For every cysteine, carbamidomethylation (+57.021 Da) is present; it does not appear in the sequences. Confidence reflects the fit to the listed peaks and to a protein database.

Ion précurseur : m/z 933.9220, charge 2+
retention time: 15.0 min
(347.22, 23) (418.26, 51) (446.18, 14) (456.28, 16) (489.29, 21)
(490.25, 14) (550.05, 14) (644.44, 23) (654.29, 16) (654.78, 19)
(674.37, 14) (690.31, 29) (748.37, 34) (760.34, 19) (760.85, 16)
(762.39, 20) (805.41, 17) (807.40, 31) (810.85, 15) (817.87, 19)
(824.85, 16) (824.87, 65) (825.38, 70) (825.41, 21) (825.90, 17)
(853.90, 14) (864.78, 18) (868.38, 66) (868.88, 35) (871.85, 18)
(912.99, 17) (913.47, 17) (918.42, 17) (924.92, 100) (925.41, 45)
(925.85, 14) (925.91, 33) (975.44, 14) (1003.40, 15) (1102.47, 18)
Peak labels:
- 347.22: y3 +QSL
- 418.26: y4 +A
- 489.29: y5 +A
- 674.37: y8 +GGA
- 918.42: y10 +ED
- 975.44: y11 +G
- 456.28: b5
- 748.37: b7 +YE
- 805.41: b8 +G
- 654.29: b14²⁺
- 824.87: b18²⁺
- 868.38: b19²⁺ +S
- 1102.47: y13-NH3
- 924.92: precursor-H2O²⁺
First choice: AAQGKYEGSGEDGGAAAQSL - confident
Modifications: none
Molecular formula: C76H119N23O32
Calculated mass: 1865.8391 Da
Precursor mass error: -5.2 ppm
Bond coverage: 12 of 19
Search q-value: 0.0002
Taxon: Homo sapiens
Residues whose order the peaks leave open: A1-K5, Y6-E7, E11-D12

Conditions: This one is from Homo sapiens. Recorded for this sample: material: neural retina; clinical group: healthy (no visual impairment). Peptides were produced with chymotrypsin as the protease. Acquired on timsTOF Pro 2. Fragments were measured at unit resolution, so match them within 0.5 m/z.